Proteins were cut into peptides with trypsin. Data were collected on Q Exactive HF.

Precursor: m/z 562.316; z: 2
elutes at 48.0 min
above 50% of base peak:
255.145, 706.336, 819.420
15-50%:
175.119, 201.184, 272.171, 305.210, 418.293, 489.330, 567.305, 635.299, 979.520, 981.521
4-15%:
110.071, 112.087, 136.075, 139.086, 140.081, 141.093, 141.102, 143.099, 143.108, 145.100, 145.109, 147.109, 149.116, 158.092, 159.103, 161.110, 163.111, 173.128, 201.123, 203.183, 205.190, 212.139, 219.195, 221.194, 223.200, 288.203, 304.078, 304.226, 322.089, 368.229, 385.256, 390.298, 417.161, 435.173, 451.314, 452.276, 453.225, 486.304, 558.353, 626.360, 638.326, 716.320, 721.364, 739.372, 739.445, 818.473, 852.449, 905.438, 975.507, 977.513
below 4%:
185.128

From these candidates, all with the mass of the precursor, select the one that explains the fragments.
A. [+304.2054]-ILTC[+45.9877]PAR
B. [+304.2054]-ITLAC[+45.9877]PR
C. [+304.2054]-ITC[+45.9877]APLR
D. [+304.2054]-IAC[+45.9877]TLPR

Candidate D. Ion matches (b and y): 3 for A, 5 for B, 6 for C and 11 for D.

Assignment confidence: near certain, 99%
Identified fragments: y1 = 175.12, y2 = 272.17, y3 = 385.26, y4 = 486.30, y5 = 635.30, y6 = 706.34, b1 = 418.29, b2 = 489.33, b3 = 638.33, b4 = 739.37, b5 = 852.45, y1-NH3 = 158.09, y2-NH3 = 255.15, y3-NH3 = 368.23, b4-H2O = 721.36, a1 = 390.30, AC[+45.9877]T-H2O internal = 304.08, AC[+45.9877]T internal = 322.09, AC[+45.9877]TL internal = 435.17, imm R-NH3 = 112.09, intact tag = 305.21